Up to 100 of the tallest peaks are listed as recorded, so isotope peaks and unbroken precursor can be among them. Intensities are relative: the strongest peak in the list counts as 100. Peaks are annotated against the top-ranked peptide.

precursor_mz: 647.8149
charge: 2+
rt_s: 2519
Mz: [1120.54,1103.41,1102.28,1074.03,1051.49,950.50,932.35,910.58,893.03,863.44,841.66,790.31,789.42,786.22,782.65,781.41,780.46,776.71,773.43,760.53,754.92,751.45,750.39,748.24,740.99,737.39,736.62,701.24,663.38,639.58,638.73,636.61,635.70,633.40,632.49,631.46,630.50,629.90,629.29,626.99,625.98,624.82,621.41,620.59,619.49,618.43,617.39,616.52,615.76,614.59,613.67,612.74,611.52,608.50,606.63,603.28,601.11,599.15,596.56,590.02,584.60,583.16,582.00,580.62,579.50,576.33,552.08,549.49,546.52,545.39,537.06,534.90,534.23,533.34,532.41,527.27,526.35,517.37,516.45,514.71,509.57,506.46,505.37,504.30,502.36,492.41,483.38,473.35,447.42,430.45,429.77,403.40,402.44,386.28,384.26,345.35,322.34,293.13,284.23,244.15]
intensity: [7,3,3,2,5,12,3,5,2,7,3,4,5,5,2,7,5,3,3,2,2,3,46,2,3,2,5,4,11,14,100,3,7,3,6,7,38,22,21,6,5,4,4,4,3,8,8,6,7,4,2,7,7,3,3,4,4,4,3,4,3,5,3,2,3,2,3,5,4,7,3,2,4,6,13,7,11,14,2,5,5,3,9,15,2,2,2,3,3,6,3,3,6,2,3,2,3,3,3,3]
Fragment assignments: 244.15 is b(2); 384.26 is y(3)-H2O; 517.37 is y(9)-H2O^2+ or a(5); 526.35 is y(9)^2+; 532.41 is y(4)-NH3; 533.34 is y(4)-NH3 13C; 545.39 is b(5); 638.73 is precursor-H2O^2+; 663.38 is y(5); 750.39 is y(6); 751.45 is y(6) 13C; 863.44 is y(7); 950.50 is y(8); 1051.49 is y(9); 1120.54 is b(10)
Call: GWTSLSNM(ox)NIR
P(correct): 99%
Close rivals: n/a
PTMs: oxidation on M8; Formula: C54H87N17O18S; Error: +1.3 ppm; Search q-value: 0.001

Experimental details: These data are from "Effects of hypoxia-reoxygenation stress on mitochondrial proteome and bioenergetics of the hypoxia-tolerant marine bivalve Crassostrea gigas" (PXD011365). Source organism: Magallana gigas. Experimental condition: material: gill mitochondria. The peptides come from proteins digested with trypsin. The peptide ions were fragmented by CID. The fragment scans are low resolution (about ±0.5 m/z).